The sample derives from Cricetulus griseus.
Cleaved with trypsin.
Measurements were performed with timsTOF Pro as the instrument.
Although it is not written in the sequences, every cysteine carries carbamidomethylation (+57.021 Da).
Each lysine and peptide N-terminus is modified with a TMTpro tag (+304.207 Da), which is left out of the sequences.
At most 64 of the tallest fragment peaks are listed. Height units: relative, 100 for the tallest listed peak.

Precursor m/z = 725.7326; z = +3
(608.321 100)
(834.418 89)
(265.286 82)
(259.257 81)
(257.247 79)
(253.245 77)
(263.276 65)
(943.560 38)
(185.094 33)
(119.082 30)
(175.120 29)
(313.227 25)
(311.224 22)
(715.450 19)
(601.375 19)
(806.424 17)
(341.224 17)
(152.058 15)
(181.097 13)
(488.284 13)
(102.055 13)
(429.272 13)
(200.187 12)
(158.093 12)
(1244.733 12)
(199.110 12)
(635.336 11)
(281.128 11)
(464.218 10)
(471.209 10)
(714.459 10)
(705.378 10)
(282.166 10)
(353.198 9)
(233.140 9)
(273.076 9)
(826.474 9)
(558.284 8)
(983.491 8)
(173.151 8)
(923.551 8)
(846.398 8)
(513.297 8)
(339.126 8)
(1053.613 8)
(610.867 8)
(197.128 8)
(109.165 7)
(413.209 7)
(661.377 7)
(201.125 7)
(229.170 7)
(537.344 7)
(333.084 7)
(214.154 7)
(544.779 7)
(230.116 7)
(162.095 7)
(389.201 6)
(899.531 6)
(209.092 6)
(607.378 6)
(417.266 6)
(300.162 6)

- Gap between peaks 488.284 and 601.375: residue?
  It works out to 113.091, which fits leucine or isoleucine (L/I) (residue mass 113.084).

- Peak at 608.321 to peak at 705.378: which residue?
  Observed difference: 97.057. Matching residue: proline (P). Residue mass: 97.053.

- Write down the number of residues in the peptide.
  17 amino acid residues.

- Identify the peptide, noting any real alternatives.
  * TSDPEPTTVTQILAELR 99%

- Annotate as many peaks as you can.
  b(3) (608.32) | b(5) (834.42) | y(8) (943.56) | y(1) (175.12) | y(5) (601.38) | a(5) (806.42) | y(4) (488.28) | immonium E (102.06) | y(1)-NH3 (158.09) | y(11) (1244.73) | y(6) (714.46) | b(4) (705.38) | y(9)-NH3^2 (513.30)

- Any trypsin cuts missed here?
  No site was missed.

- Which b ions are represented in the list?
  b3, b4 and b5.

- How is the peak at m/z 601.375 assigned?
  That's y(5) at m/z 601.375, in other words the last 5 residues (LAELR), charge 1+.